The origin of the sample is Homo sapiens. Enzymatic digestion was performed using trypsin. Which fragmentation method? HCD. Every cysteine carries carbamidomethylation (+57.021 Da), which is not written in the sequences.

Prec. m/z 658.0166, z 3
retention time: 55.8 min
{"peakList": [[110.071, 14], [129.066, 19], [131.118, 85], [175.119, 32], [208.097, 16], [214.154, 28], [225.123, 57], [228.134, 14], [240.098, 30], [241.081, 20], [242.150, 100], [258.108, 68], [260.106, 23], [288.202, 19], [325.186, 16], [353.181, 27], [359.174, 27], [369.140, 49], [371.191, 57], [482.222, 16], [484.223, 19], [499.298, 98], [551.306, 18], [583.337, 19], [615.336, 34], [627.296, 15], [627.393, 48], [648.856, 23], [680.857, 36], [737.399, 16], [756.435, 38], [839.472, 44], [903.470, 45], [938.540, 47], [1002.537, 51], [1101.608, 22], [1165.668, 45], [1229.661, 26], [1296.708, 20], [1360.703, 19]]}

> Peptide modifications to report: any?
Yes. To report: oxidation on M11.

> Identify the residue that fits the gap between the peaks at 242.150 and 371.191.
Observed 129.041, residue mass 129.043, matched to glutamate (E).

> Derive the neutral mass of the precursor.
1971.028 Da [(m/z − 1.00728) × 3].

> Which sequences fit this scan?
LQEQLMGAVVM(ox)EKPNIR - firm, 99%

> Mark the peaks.
  129.066 int(GA)
  175.119 y1
  214.154 a2
  225.123 b2-NH3
  228.134 int(NI)
  240.098 int(QE-H2O)
  242.150 b2
  258.108 int(QE)
  260.106 int(MGA)
  288.202 y2
  325.186 int(PNI)
  353.181 b3-H2O
  359.174 int(MGAV)
  371.191 b3
  482.222 b4-NH3
  499.298 y4
  551.306 y9++
  583.337 y11-CH4SO++
  615.336 y11++
  627.393 y5
  648.856 y12-CH4SO++
  680.857 y12++
  737.399 y13++
  756.435 y6
  839.472 y7-CH4SO
  903.470 y7
  938.540 y8-CH4SO
  1002.537 y8
  1101.608 y9
  1165.668 y11-CH4SO
  1229.661 y11
  1296.708 y12-CH4SO
  1360.703 y12

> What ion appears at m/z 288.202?
At m/z 288.202: y2, corresponding to the last 2 residues (IR), charge 1+.

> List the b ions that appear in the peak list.
b2 and b3.

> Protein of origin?
Vacuolar protein sorting-associated protein 4A (VPS4A, Q9UN37), residues 109 to 125.

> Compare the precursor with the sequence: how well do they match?
Taking 658.0167 as the calculated m/z, the error equals -0.1 ppm.